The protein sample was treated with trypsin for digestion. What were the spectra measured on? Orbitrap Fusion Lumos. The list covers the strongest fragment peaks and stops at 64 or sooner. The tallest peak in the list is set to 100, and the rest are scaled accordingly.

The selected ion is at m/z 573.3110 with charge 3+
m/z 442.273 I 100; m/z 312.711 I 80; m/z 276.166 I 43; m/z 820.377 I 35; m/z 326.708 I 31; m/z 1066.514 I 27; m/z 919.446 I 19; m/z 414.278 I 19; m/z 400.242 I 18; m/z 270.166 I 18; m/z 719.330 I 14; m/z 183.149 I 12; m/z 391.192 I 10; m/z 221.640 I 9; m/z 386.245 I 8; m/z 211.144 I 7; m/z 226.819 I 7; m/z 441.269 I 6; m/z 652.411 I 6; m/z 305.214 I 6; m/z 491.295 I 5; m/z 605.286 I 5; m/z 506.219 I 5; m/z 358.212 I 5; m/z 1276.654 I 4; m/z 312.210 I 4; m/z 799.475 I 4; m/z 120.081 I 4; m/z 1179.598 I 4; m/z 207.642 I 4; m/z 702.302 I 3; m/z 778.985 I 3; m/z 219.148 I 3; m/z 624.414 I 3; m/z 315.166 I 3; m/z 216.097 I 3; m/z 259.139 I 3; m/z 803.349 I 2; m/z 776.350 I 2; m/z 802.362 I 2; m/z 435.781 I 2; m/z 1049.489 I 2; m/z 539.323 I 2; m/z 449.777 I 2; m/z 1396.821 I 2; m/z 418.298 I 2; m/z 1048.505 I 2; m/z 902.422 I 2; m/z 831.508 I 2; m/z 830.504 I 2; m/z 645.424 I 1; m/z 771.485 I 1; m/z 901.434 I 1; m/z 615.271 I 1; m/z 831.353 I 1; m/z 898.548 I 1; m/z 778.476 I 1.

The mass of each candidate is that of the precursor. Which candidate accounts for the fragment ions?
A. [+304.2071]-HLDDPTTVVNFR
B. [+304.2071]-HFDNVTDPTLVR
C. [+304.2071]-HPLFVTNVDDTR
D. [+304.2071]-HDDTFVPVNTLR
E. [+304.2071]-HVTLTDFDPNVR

C fits best.

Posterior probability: 99%
Ion assignments: 120.081 (immonium F) | 183.149 (internal-PL-CO) | 211.144 (internal-PL) | 216.097 (internal-TN) | 221.640 (b1 2+) | 259.139 (y2-NH3) | 270.166 (b2 2+) | 276.166 (y2) | 305.214 (whole tag) | 315.166 (internal-VTN) | 326.708 (b3 2+) | 358.212 (internal-PLF) | 391.192 (y3) | 400.242 (b4 2+) | 414.278 (a1) | 442.273 (b1) | 449.777 (b5 2+) | 491.295 (b6-H2O 2+) | 506.219 (y4) | 539.323 (b2) | 605.286 (y5) | 624.414 (a3) | 652.411 (b3) | 702.302 (y6-NH3) | 719.330 (y6) | 771.485 (a4) | 799.475 (b4) | 802.362 (y7-H2O) | 803.349 (y7-NH3) | 820.377 (y7) | 898.548 (b5) | 901.434 (y8-H2O) | 902.422 (y8-NH3) | 919.446 (y8) | 1048.505 (y9-H2O) | 1049.489 (y9-NH3) | 1066.514 (y9) | 1179.598 (y10) | 1276.654 (y11)